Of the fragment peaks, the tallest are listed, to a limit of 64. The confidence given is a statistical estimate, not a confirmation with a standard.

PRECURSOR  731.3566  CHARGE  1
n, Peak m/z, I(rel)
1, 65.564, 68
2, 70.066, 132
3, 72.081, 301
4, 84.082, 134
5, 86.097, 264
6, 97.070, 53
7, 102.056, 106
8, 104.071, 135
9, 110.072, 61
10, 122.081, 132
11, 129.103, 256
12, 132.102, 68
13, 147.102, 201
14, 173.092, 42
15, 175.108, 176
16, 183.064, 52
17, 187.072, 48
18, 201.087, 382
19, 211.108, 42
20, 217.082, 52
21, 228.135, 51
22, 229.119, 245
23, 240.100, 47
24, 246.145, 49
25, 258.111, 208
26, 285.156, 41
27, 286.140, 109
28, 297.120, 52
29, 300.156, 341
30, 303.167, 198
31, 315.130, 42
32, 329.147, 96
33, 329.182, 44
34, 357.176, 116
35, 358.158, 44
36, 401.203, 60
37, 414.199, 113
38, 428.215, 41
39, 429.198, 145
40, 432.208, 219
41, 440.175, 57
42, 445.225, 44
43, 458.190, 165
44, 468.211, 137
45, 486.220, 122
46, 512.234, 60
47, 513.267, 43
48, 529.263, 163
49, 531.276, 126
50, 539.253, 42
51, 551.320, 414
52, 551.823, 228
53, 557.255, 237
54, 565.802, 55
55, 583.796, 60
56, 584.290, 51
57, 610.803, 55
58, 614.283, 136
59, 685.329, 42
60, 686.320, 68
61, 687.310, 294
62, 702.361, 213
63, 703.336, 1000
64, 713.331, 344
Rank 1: AEVEGAGV (confidence 99%)
Modifications: none
Share of listed intensity explained: 41%
Bonds covered: 6 of 7
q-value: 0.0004
From protein: Arrestin domain-containing protein 1 (ARRDC1, Q8N5I2)
Precursor neutral mass: 730.349 Da
Order taken from the database: A1-E2
Annotated peaks: y(2) at 175.108, y(3) at 246.145, y(4) at 303.167, y(5) at 432.208, y(6) at 531.276, b(2) at 201.087, b(3) at 300.156, b(4) at 429.198, b(5) at 486.220, b(6) at 557.255, b(7) at 614.283, y(3)-H2O at 228.135, y(4)-H2O at 285.156, y(5)-H2O at 414.199, y(6)-H2O at 513.267, b(5)-H2O at 468.211, a(2) at 173.092, a(4) at 401.203, a(6) at 529.263, int EGA-H2O at 240.100, int EGA at 258.111, int VEG at 286.140, int EGAG at 315.130, int VEGA at 357.176, int EVE at 358.158, immonium V at 72.081, immonium E at 102.056

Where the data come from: Sample source (organism): Homo sapiens. Sample details: strain: HMy2.C1R transfected with HLA-B*40:02; material: B lymphoblastoid cells; extract: HLA class I-bound peptides (W6/32 immunoaffinity, acid elution). Which protease was used? None; the peptides were measured undigested. Spectra were acquired by HCD fragmentation; the instrument was Q Exactive.